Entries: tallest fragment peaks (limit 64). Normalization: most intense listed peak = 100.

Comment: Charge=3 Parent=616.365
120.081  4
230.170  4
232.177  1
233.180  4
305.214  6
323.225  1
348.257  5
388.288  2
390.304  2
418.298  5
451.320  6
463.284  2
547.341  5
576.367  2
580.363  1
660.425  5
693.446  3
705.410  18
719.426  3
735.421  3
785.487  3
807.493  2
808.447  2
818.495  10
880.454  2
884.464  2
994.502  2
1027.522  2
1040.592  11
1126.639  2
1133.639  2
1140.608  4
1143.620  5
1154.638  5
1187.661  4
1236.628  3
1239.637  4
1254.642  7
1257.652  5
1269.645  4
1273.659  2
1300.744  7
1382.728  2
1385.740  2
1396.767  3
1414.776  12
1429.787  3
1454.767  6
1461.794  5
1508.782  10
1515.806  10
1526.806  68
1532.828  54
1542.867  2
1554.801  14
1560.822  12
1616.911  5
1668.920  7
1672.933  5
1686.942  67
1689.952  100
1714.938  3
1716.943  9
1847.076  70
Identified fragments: y1 +K(tmtpro) = 451.320 | y2 +E = 580.363 | y3 +L = 693.446 | y6 +PVE(na) = 1040.592 | y7 +F = 1187.661 | y8 +L = 1300.744 | y9 +E = 1429.787 | b1 +(tmtpro)-L = 418.298 | b2 +E = 547.341 | b3 +L = 660.425 | b4 +F = 807.493 | b7 +PVE(na) = 1154.638 | b9 +LE = 1396.767 | a1 = 390.304 | a7 = 1126.639 | prec = 1847.076 | imm. F = 120.081 | tag ion = 305.214
Match: (tmtpro)-LELFPVELEK(tmtpro), carrying a sodium ion in place of a proton (+21.982 Da) at an undetermined site
Estimated confidence: low, 40%
Competing matches: none

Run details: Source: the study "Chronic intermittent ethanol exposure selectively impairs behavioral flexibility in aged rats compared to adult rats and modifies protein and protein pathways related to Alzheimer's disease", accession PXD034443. The origin of the sample is Rattus norvegicus. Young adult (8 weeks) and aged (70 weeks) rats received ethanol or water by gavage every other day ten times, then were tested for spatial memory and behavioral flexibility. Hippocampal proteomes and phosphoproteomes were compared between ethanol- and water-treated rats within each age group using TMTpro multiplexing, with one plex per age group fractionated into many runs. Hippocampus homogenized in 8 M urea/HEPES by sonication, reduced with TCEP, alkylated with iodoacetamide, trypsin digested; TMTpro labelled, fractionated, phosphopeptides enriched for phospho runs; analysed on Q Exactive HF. Conditions of this sample: material: hippocampus; time: aged (70 weeks old at start); tmt mix: ethanol gavage and water gavage rats; fraction: 8. Digestion protease: trypsin. Mass spectrometer used: Q Exactive HF.